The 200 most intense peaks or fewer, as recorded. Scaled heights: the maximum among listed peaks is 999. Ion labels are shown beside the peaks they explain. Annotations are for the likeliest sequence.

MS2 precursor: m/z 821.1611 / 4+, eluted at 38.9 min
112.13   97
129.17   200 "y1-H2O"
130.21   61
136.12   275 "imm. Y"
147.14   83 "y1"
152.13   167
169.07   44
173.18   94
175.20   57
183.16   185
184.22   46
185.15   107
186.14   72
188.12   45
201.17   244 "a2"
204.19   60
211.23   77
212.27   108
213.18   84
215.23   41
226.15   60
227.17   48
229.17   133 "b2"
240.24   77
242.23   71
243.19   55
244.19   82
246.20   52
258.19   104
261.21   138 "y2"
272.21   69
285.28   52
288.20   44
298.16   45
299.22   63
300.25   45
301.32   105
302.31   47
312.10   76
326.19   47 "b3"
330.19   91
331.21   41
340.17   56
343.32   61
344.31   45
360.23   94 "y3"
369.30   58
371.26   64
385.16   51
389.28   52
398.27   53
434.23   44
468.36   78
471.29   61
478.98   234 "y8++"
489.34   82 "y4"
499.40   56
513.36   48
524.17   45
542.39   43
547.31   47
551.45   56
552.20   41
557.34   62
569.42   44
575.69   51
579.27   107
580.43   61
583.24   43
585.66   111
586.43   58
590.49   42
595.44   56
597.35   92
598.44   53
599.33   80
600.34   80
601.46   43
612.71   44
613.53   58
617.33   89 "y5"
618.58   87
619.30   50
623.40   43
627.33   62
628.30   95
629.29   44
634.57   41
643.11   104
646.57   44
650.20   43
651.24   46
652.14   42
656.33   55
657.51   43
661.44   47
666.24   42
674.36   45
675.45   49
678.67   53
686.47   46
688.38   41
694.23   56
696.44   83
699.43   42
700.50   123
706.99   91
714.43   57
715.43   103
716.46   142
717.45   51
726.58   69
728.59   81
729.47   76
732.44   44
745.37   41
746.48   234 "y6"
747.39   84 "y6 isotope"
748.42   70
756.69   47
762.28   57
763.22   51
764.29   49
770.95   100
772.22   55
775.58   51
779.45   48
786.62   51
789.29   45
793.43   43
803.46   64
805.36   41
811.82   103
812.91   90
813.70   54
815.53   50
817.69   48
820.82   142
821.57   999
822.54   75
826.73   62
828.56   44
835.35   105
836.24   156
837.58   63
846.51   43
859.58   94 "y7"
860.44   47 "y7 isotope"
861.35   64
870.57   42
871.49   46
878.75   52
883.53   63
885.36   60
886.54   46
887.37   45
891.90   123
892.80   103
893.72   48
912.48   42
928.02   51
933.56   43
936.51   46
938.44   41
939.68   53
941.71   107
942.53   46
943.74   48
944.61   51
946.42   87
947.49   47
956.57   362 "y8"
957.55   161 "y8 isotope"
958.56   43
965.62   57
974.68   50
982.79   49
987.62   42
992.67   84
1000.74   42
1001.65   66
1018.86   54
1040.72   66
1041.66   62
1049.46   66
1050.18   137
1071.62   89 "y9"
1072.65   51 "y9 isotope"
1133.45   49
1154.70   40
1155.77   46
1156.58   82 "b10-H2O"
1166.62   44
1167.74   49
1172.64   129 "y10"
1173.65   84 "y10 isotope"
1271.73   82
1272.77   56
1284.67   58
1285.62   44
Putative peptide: IDPNGENDRYPLQKQEIVTDPLEQEVNK
How sure: very likely, 90%
Also possible: n/a
Explained intensity: 20%
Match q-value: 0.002
Taxon: Escherichia coli
Measured neutral mass: 3280.615 Da

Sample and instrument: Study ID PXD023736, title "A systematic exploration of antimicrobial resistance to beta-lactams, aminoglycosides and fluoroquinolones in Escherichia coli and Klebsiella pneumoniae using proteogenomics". Taxonomy: Escherichia coli. Sample conditions: material: cell pellet; medium: Mueller-Hinton II broth; time: overnight culture. The proteins underwent trypsin digestion. Peptides were fragmented with HCD and the spectra were recorded on Orbitrap Fusion Lumos. Low-resolution MS/MS; allow 0.5 m/z on fragment masses.